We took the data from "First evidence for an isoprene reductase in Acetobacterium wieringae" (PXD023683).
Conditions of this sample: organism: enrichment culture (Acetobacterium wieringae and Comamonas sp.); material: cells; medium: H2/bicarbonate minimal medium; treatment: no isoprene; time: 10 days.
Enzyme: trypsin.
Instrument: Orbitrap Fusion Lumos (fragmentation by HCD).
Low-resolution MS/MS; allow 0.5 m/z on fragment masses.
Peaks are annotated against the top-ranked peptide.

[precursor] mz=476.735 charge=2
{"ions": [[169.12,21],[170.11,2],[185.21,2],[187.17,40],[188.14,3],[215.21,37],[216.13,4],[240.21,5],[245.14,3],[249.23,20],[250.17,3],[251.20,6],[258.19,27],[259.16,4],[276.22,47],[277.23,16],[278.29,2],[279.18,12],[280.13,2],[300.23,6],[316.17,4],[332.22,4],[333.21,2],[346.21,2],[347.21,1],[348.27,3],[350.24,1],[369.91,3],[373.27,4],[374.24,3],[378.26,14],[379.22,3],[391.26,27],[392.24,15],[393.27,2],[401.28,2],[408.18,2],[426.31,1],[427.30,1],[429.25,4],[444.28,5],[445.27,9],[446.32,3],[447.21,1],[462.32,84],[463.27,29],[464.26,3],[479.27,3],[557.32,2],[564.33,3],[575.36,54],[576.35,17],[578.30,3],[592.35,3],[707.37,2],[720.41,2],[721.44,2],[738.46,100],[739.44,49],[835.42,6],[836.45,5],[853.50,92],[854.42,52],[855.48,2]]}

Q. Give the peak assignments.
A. 276.22 -> y2 +EK; 391.26 -> y3 +D; 462.32 -> y4 +A; 575.36 -> y5 +I; 738.46 -> y6 +Y; 369.91 -> y6++; 853.50 -> y7 +D; 215.21 -> b2 +VD; 378.26 -> b3 +Y; 258.19 -> y2-H2O; 373.27 -> y3-H2O; 444.28 -> y4-H2O; 445.27 -> y4-NH3; 279.18 -> y5-H2O++; 720.41 -> y6-H2O; 835.42 -> y7-H2O; 187.17 -> a2; 350.24 -> a3; 379.22 -> b3 M+1; 446.32 -> y4-NH3 M+1; 463.27 -> y4 M+1; 576.35 -> y5 M+1; 739.44 -> y6 M+1; 854.42 -> y7 M+1

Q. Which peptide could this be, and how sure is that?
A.
1. VDYIADEK: very strong, 99%

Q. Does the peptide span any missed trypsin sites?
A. Count: 0.

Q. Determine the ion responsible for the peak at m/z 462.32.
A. The signal at m/z 462.32 corresponds to y4, namely the last 4 residues (ADEK), charge 1+.

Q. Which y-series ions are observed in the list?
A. y2, y3, y4, y5, y6 and y7.